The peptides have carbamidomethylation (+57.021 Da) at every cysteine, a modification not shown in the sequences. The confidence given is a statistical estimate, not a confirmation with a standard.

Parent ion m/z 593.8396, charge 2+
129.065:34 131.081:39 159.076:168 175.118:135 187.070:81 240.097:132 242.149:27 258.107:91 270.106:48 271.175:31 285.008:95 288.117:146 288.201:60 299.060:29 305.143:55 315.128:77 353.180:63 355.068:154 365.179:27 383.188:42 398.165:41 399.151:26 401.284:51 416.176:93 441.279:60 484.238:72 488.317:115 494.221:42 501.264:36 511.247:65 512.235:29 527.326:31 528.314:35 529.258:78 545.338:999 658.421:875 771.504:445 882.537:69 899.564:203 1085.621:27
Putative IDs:
#1 TGEQLLGSLLR - secure, 99%
Modifications: none
Monoisotopic mass: 1185.6717 Da
Intensity explained: 88%
Bond coverage: 10 of 10
Protein match: Left-right determination factor 1 (LEFTY1, O75610)
Measured neutral mass: 1185.665 Da
Peak assignments:
* 131.081 = a_2
* 159.076 = b_2
* 175.118 = y_1
* 187.070 = int(GE)
* 240.097 = int(EQ-H2O)
* 242.149 = int(QL)
* 258.107 = int(EQ)
* 270.106 = b_3-H2O
* 271.175 = y_2-NH3
* 288.117 = b_3
* 288.201 = y_2
* 315.128 = int(GEQ)
* 398.165 = b_4-H2O
* 399.151 = b_4-NH3
* 401.284 = y_3
* 416.176 = b_4
* 441.279 = y_8-H2O 2+
* 488.317 = y_4
* 501.264 = a_5
* 511.247 = b_5-H2O
* 512.235 = b_5-NH3
* 527.326 = y_5-H2O
* 528.314 = y_5-NH3
* 529.258 = b_5
* 545.338 = y_5
* 658.421 = y_6
* 771.504 = y_7
* 882.537 = y_8-NH3
* 899.564 = y_8
* 1085.621 = y_10

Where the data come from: Species sampled: Homo sapiens. Which fragmentation method? HCD.